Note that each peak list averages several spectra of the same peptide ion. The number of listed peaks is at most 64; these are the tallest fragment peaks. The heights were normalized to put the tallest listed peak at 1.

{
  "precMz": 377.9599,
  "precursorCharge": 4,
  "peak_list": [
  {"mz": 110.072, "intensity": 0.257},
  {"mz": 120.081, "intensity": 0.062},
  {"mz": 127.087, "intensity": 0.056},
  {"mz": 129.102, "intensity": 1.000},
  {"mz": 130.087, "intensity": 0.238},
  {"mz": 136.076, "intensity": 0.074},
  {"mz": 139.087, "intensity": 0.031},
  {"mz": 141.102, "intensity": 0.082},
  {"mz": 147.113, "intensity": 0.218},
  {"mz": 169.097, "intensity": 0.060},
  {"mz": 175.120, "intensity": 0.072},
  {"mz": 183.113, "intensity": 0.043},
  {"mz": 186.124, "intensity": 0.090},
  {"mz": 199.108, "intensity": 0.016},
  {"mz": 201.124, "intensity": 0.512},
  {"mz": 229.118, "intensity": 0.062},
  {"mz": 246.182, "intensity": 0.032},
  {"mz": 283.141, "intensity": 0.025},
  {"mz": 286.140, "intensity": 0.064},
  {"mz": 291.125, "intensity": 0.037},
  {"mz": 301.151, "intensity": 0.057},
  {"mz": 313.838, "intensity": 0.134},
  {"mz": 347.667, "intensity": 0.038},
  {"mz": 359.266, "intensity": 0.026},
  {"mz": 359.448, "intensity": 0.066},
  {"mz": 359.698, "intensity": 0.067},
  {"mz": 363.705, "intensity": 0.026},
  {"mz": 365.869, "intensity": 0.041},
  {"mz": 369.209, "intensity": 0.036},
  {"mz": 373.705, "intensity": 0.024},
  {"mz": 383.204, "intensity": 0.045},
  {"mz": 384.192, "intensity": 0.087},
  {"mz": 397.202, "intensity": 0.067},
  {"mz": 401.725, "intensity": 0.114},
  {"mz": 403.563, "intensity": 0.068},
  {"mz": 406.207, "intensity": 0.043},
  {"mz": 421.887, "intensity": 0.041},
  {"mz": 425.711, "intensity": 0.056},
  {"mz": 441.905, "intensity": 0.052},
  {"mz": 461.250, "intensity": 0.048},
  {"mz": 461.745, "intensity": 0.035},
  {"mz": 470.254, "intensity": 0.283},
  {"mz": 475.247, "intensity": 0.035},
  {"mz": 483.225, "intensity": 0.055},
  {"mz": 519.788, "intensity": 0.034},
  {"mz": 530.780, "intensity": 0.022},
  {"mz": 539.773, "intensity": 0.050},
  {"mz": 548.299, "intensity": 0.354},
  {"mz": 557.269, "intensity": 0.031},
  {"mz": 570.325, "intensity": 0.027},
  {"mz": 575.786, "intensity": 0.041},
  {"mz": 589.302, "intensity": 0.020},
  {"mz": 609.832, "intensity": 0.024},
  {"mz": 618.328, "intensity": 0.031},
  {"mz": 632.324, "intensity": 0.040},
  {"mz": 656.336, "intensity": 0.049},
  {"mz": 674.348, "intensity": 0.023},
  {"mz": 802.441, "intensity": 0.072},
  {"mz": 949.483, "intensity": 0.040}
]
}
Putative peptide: GKDLGVHGDRDLVK
Conf.: 0.99
Alternative assignments: none close
PTMs: none
Formula: C64H109N21O21
Stretches of unproven order: G8-D11
Peaks accounted for: 129.102: y1-H2O; 201.124: internal-DL-CO; 548.299: y10(2+); 470.254: y8(2+); 110.072: immonium H; 130.087: y1-NH3; 147.113: y1; 313.838: y8(3+); 401.725: y7(2+); 186.124: b2; 384.192: b11(3+); 802.441: y7; 403.563: y11(3+); 286.140: internal-DLG; 229.118: internal-DL; 169.097: b2-NH3; 301.151: b3; 441.905: y12(3+); 461.250: y8-H2O(2+); 365.869: y10(3+); 575.786: b11(2+); 421.887: b12(3+); 632.324: b12(2+); 461.745: y8-NH3(2+); 519.788: y9(2+); 246.182: y2; 570.325: b6; 359.266: y3; 363.705: y13(4+); 283.141: b3-H2O; 373.705: parent-NH3(4+); 199.108: b4-NH3(2+)

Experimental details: Taxon: Escherichia coli. Fragmentation used: HCD.